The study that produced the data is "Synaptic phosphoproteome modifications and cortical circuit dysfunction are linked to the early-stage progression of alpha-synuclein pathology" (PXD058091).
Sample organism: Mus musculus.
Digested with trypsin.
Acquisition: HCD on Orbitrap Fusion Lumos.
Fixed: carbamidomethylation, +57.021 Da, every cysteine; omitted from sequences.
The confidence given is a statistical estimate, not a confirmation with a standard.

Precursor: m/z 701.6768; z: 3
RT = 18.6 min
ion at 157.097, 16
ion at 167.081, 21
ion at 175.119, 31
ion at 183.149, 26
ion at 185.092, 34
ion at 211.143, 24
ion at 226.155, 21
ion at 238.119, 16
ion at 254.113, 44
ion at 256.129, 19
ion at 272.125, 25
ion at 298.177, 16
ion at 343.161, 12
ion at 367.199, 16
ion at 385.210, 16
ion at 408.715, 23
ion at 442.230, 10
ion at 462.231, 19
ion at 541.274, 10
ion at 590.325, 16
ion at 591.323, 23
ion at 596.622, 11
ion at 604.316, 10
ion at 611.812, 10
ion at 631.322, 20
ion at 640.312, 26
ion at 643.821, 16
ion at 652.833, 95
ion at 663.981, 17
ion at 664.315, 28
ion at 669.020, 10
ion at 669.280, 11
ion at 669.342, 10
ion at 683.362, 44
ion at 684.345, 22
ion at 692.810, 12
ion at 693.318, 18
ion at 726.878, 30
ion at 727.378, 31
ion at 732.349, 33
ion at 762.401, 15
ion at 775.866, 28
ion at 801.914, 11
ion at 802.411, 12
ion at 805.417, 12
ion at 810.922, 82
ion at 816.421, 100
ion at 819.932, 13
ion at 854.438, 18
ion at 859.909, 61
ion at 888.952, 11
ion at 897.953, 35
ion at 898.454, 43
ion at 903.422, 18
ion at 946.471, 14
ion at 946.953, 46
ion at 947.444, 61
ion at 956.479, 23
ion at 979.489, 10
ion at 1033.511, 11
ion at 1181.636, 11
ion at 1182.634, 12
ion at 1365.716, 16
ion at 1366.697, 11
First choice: LPSSPASPSPKGT[Phospho]PEKASER
ID confidence: very high
Modifications: phosphorylation on T13
Precursor error: +1.9 ppm
Explained intensity: 74%
Bond coverage: 11 of 19
From protein: Band 4.1-like protein 1 (Epb41l1, Q9Z2H5)
Residues: 538-557
Taxon: Mus musculus
Order taken from the database: P5-A6, P8-S9, P10-T13, P14-E15, A17-E19
Interpreted peaks: 157.097 is int PS-CO | 167.081 is int PS-H2O | 175.119 is y1 | 183.149 is a2 | 185.092 is int PS | 211.143 is b2 | 226.155 is int PK | 238.119 is int SPA-H2O | 254.113 is int PSS-H2O | 256.129 is int SPA | 272.125 is int PSS | 298.177 is b3 | 343.161 is int SSPA | 367.199 is b4-H2O | 385.210 is b4 | 408.715 is y7 2+ | 462.231 is y4 | 590.325 is y5 | 591.323 is y11-H3PO4 2+ | 640.312 is y11 2+ | 663.981 is y19 3+ | 664.315 is y19 3+ 13C | 669.020 is parent-H3PO4 3+ | 683.362 is y13-H3PO4 2+ | 726.878 is y14-H3PO4 2+ | 727.378 is y14-H3PO4 2+ 13C | 732.349 is y13 2+ | 762.401 is y15-H3PO4 2+ | 775.866 is y14 2+ | 810.922 is y16-H3PO4 2+ | 816.421 is y7 | 854.438 is y17-H3PO4 2+ | 859.909 is y16 2+ | 897.953 is y18-H3PO4 2+ | 898.454 is y18-H3PO4 2+ 13C | 903.422 is y17 2+ | 946.471 is y19-H3PO4 2+ | 946.953 is y18 2+ | 956.479 is y9-H3PO4 | 1181.636 is y11-H3PO4 | 1182.634 is y11-H3PO4 13C | 1365.716 is y13-H3PO4